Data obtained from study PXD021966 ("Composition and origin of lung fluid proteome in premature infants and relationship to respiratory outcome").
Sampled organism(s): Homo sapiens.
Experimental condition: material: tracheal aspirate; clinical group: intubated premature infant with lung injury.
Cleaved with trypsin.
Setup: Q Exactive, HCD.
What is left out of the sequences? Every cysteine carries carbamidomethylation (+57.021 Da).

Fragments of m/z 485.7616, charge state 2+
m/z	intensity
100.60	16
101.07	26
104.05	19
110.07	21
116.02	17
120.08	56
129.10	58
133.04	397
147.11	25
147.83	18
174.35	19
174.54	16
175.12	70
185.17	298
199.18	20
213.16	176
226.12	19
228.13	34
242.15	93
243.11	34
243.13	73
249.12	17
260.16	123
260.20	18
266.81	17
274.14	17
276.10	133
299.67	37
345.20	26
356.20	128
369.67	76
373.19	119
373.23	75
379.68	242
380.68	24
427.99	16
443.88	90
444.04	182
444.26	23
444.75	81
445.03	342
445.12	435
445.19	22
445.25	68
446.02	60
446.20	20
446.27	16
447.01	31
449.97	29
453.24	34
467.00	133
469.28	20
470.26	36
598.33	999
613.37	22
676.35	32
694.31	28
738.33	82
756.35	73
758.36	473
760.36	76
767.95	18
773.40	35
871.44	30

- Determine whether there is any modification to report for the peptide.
  The answer is no.

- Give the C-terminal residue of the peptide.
  Arginine (R)

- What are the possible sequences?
  VLCPQPTR - 95%

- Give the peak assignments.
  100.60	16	n/a
101.07	26	imm(Q)
104.05	19	n/a
110.07	21	n/a
116.02	17	n/a
120.08	56	n/a
129.10	58	n/a
133.04	397	imm(C(cam))
147.11	25	n/a
147.83	18	n/a
174.35	19	n/a
174.54	16	n/a
175.12	70	y1
185.17	298	a2
199.18	20	n/a
213.16	176	b2
226.12	19	int. PQ
228.13	34	n/a
242.15	93	n/a
243.11	34	n/a
243.13	73	n/a
249.12	17	n/a
260.16	123	n/a
260.20	18	n/a
266.81	17	n/a
274.14	17	n/a
276.10	133	n/a
299.67	37	y5(2+)
345.20	26	a3
356.20	128	y3-17
369.67	76	n/a
373.19	119	b3
373.23	75	y3
379.68	242	y6(2+)
380.68	24	n/a
427.99	16	n/a
443.88	90	n/a
444.04	182	n/a
444.26	23	n/a
444.75	81	n/a
445.03	342	n/a
445.12	435	n/a
445.19	22	n/a
445.25	68	n/a
446.02	60	n/a
446.20	20	n/a
446.27	16	n/a
447.01	31	n/a
449.97	29	n/a
453.24	34	n/a
467.00	133	n/a
469.28	20	n/a
470.26	36	n/a
598.33	999	y5
613.37	22	n/a
676.35	32	n/a
694.31	28	n/a
738.33	82	n/a
756.35	73	n/a
758.36	473	y6
760.36	76	n/a
767.95	18	n/a
773.40	35	n/a
871.44	30	y7

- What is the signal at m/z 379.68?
  m/z 379.68 is due to y6(2+), that is, the last 6 residues (CPQPTR), charge 2+.